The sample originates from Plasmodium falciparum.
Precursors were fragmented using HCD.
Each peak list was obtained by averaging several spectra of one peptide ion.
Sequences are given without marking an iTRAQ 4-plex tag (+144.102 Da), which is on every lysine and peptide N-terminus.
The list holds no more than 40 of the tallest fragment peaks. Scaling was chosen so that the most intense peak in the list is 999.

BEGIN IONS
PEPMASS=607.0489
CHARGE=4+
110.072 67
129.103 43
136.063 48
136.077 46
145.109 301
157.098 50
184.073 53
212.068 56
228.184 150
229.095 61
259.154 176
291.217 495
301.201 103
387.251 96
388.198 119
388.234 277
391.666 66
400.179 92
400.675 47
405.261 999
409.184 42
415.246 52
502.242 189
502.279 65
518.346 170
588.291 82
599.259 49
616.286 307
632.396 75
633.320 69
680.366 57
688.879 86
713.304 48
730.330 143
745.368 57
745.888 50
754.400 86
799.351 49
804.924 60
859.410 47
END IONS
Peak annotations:
y1 291.217
y2 405.261
y3 518.346
y4 632.396
y9 2+ 688.879
y10 2+ 754.400
y11 2+ 804.924
b1 259.154
b2 388.198
b3 502.242
b4 616.286
b5 730.330
y2-H2O 387.251
y2-NH3 388.234
y9-NH3 2+ 680.366
y10-NH3 2+ 745.888
b4-NH3 599.259
b5-NH3 713.304
b6-H2O 799.351
a4 588.291
int. NN 229.095
int. NKD 502.279
int. MNKD 633.320
tag ion 145.109
Call: NENNNSTMNKDENNINK (99%)
Chemical formula: C88[13C]9H161N30[15N]3O37S
Calculated monoisotopic mass: 2424.1665 Da
Matched intensity: 80%
Backbone bonds with an ion: 12 of 16
Order not shown by the fragments: N9-N13